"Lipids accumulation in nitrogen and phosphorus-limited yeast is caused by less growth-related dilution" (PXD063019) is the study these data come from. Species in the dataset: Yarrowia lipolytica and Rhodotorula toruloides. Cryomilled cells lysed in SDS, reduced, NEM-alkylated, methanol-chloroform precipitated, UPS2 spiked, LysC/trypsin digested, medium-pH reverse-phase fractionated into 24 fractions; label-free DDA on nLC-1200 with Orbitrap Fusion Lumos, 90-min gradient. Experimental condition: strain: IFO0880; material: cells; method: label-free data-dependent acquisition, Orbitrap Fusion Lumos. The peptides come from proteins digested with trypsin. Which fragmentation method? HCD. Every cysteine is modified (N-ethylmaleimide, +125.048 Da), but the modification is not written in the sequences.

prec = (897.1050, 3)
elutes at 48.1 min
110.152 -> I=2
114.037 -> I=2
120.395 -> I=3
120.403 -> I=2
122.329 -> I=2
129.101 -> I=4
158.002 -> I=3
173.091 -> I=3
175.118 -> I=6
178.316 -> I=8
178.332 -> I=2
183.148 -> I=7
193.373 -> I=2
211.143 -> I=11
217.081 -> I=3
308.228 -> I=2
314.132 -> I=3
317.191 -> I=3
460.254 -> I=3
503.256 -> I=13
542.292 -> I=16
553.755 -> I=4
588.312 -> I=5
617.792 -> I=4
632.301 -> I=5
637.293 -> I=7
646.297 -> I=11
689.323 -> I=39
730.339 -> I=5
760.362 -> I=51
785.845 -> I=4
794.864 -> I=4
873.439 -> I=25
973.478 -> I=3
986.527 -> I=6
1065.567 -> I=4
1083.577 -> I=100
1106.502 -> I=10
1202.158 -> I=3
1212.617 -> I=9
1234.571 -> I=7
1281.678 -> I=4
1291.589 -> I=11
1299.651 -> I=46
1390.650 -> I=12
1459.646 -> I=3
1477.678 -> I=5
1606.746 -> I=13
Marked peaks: 173.091 internal AT, 175.118 y1, 183.148 internal PL-CO, 211.143 internal PL, 217.081 internal SE, 314.132 internal SEP, 317.191 y3, 460.254 b4, 503.256 y5, 542.292 y11^2, 553.755 b12^2, 588.312 b6, 617.792 b13^2, 632.301 y6, 637.293 b14-H2O^2, 646.297 b14^2, 689.323 y7, 730.339 b16-H2O^2, 760.362 y8, 794.864 b17-H2O^2, 873.439 y9, 973.478 b11-H2O, 986.527 y10, 1065.567 y11-H2O, 1083.577 y11, 1106.502 b12, 1212.617 y12, 1234.571 b13, 1291.589 b14, 1299.651 y13, 1390.650 b15, 1477.678 b16, 1606.746 b17
Putative peptide: KPAYGATAGSSDQGVSEPLLAGEGEAAR
Estimated probability: 99%
Mods: none
Monoisotopic mass: 2688.2991 Da
Mass error: -2.2 ppm
Neutral mass: 2688.293 Da